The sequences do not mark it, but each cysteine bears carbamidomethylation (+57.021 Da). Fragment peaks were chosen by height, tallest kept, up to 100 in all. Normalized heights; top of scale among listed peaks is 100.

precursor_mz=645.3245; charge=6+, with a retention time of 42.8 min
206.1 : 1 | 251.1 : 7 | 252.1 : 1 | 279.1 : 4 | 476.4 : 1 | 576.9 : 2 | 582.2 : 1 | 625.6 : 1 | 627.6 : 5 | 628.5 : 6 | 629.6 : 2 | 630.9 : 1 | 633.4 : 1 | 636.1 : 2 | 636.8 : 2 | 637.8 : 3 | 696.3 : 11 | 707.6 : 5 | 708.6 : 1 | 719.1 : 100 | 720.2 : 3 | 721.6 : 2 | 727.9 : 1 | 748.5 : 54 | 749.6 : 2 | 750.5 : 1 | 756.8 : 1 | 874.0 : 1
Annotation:
- y14++, 748.5
- b2+, 279.1
- b8+, 719.1
- a2+, 251.1
- b8+ isotope, 720.2
Matches:
1. MFGGPGTASRPSSSRSYVTTSTRTYSLGSALRPSTSR	low, 60%

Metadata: Sample origin: Homo sapiens. Sample details: extract: FLAG immunoprecipitate. Digested with trypsin. Acquisition instrument: LTQ Orbitrap XL. Fragments were measured at unit resolution, so match them within 0.5 m/z.